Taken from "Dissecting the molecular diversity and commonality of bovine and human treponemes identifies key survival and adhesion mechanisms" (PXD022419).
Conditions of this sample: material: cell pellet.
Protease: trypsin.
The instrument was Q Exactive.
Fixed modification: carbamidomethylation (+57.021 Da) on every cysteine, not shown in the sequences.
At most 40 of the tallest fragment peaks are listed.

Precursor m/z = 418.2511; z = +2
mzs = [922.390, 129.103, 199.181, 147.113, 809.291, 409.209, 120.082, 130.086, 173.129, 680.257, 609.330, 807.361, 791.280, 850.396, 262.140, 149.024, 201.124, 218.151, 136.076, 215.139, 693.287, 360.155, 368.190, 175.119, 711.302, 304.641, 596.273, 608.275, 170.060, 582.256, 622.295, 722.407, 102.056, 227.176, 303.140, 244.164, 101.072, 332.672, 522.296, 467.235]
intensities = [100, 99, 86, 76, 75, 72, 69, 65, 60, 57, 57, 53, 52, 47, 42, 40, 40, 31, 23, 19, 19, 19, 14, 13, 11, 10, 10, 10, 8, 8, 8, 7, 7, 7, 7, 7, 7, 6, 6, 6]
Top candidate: LISIFDK
Reliability: 99%
Competing matches: none close
Modifications: none | Formula: C40H66N8O11 | Calculated monoisotopic mass: 834.4851 Da | Error: +3.0 ppm | Explained intensity: 43% | Cleavages seen: 6 of 6
Peak assignments:
Imm-F: 120.082
y1-H2O: 129.103
y1-NH3: 130.086
y1: 147.113
a2: 199.181
b2: 227.176
y2: 262.140
y3: 409.209
y4: 522.296
y5: 609.330
y6: 722.407